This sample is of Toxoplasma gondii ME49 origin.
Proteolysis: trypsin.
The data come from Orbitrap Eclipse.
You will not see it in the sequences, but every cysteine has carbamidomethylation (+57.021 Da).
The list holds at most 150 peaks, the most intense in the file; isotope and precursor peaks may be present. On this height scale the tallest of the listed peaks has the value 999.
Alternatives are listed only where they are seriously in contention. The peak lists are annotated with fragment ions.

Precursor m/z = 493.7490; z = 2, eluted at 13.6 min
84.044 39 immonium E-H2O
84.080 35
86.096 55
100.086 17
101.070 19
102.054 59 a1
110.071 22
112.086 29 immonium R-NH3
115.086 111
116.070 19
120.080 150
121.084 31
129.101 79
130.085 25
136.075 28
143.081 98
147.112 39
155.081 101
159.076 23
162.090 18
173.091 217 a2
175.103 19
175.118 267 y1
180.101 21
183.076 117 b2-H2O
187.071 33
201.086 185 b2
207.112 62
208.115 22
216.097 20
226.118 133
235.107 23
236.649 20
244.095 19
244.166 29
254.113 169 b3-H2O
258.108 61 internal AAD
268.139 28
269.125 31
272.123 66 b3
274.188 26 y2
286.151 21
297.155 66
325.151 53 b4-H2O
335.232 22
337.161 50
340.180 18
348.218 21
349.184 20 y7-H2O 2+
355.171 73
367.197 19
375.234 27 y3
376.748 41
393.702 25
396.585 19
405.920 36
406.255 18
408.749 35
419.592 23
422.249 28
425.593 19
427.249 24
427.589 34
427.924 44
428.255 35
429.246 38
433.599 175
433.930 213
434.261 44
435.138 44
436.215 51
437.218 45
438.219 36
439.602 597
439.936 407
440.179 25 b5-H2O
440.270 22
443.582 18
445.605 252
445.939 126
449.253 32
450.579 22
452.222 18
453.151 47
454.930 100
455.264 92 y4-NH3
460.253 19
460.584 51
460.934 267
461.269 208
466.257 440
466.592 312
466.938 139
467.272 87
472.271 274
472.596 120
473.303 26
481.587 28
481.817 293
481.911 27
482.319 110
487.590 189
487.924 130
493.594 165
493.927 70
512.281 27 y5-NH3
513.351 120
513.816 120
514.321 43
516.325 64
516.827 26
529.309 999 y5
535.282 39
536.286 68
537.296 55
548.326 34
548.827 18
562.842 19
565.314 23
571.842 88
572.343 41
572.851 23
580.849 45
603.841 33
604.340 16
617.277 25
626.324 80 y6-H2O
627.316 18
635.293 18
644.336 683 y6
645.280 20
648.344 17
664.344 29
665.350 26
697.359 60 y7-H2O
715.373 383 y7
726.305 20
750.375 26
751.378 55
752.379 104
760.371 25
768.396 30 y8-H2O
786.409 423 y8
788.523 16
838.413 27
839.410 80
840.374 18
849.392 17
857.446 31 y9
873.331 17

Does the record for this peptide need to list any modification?
No, none to report.

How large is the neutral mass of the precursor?
985.483 Da; that is (m/z − 1.00728) times 2.

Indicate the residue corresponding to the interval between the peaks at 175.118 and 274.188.
Peak-to-peak difference 99.070; matches valine (V), residue mass 99.068.

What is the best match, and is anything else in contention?
- EAAADGPTVR (0.99)

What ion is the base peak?
The ion y5 accounts for m/z 529.309: the last 5 residues (GPTVR), charge 1+.

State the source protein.
Immune mapped protein 2 N-terminal domain-containing protein (TGME49_225940, S8F0U5), residues 83 to 92.

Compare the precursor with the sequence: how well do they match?
The calculated m/z comes out at 493.7487, for an error of +0.6 ppm.